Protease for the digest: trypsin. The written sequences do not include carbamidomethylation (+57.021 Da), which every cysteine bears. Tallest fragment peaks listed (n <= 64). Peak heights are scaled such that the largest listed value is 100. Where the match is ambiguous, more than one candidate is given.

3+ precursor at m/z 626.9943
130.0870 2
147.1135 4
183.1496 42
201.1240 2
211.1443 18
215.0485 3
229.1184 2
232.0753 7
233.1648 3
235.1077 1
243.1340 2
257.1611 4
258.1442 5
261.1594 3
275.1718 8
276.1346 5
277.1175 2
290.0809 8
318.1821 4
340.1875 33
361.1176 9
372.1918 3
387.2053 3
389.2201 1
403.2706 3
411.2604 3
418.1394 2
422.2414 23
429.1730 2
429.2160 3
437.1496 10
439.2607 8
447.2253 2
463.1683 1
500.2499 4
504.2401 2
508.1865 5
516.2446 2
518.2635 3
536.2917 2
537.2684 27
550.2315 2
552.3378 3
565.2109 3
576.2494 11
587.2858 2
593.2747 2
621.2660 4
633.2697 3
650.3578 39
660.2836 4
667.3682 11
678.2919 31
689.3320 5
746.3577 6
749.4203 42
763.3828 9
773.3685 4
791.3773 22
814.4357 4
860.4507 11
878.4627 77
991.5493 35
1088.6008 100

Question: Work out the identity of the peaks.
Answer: y1 +K 147.1135 | y2 +Q 275.1718 | y3 +F 422.2414 | y4 +D 537.2684 | y5 +L 650.3578 | y6 +V 749.4203 | y7 +E 878.4627 | y8 +L 991.5493 | y9 +P 1088.6008 | b2 +AC 232.0753 | b3 +E 361.1176 | b4 +F 508.1865 | b5 +L 621.2660 | b6 +G 678.2919 | b7 +I 791.3773 | y1-NH3 130.0870 | y2-H2O 257.1611 | y2-NH3 258.1442 | y7-H2O 860.4507 | y9-NH3++ 536.2917 | b6-H2O 660.2836 | b7-H2O 773.3685 | a5 593.2747 | a7 763.3828 | int IP-CO 183.1496 | int EV-CO 201.1240 | int IP 211.1443 | int EV 229.1184 | int FL-CO 233.1648 | int LE 243.1340 | int FL 261.1594 | int FQ 276.1346 | int EF 277.1175 | int CE 290.0809 | int FLG 318.1821 | int PLE 340.1875 | int CEF 437.1496 | int EFLG 447.2253 | int CEFL 550.2315 | int PLEVL 552.3378 | int PLEVLD 667.3682

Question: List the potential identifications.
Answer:
  ACEFLGIPLEVLDFQK, 0.99

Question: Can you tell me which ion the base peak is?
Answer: m/z 1088.6008 represents y9, namely the last 9 residues (PLEVLDFQK), charge 1+.